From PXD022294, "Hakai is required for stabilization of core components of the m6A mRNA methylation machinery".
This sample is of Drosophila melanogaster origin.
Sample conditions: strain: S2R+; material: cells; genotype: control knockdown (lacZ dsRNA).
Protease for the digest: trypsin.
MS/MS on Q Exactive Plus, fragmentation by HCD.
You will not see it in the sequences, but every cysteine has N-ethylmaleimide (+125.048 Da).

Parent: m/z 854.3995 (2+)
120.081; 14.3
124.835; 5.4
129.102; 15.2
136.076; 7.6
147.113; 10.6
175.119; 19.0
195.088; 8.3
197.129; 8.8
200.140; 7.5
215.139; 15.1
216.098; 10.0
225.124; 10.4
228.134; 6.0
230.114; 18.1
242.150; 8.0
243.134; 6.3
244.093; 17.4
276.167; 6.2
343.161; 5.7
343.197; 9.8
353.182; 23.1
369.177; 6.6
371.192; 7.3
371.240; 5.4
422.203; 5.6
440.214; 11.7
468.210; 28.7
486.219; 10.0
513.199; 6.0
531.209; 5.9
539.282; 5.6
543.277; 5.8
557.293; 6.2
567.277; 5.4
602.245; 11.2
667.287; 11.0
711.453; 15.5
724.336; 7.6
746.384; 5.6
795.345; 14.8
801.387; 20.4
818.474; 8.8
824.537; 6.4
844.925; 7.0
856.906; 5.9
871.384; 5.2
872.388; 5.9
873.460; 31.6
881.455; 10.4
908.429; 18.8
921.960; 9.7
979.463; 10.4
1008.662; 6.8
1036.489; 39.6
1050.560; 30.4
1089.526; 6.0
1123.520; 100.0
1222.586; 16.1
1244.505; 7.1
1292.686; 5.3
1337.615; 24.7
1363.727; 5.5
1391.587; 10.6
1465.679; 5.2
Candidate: ELQDVSGALQCYTR, fairly high, 90%
Molecular formula: C72H114N20O26S
Precursor error: -5.2 ppm
Share of listed intensity explained: 55%
Organism: Drosophila melanogaster
Ions assigned: 136.076 (imm Y); 175.119 (y1); 215.139 (a2); 216.098 (int. SGA); 225.124 (b2-H2O); 242.150 (int. LQ); 243.134 (b2); 244.093 (int. QD); 276.167 (y2); 343.161 (int. QDV); 343.197 (a3); 353.182 (b3-H2O); 371.192 (b3); 422.203 (y3-NH3); 468.210 (b4-H2O); 486.219 (b4); 567.277 (b5-H2O); 667.287 (y4); 724.336 (y12-H2O 2+); 795.345 (y5); 908.429 (y6); 979.463 (y7); 1036.489 (y8); 1123.520 (y9); 1222.586 (y10); 1337.615 (y11); 1465.679 (y12)